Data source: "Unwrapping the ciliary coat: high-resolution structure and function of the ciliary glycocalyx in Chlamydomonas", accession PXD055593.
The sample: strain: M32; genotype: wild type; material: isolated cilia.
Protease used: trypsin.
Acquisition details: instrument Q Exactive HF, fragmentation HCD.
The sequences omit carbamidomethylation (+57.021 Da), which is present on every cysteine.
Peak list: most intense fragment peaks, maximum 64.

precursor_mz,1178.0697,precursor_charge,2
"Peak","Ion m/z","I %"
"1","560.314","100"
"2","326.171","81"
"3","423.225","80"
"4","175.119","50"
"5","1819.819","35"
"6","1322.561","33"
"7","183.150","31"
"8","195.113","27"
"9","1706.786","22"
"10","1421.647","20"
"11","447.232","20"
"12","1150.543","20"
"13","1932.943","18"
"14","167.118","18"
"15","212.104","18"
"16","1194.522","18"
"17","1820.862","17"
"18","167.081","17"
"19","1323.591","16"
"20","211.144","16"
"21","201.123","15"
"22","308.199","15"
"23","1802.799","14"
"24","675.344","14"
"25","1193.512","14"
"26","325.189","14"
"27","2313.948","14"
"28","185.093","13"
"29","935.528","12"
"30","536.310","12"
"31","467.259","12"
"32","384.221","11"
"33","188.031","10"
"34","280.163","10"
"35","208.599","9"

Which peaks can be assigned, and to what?
175.119: y1+ | 447.232: y4+ | 560.314: y5+ | 675.344: y6+ | 1193.512: y10+ | 1322.561: y11+ | 1421.647: y12+ | 1819.819: y17+ | 1932.943: y18+ | 195.113: b2+ | 308.199: b3+ | 423.225: b4+ | 536.310: b5+ | 1802.799: y17-NH3+ | 167.118: a2+ | 183.150: internal PL-CO | 211.144: internal PL | 326.171: internal PLD | 1194.522: y10+ iso1

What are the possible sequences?
1. PPLDLGGGNLVEQCTEDLGSQR (very strong, 99%)

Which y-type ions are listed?
y1, y4, y5, y6, y10, y11, y12, y17 and y18.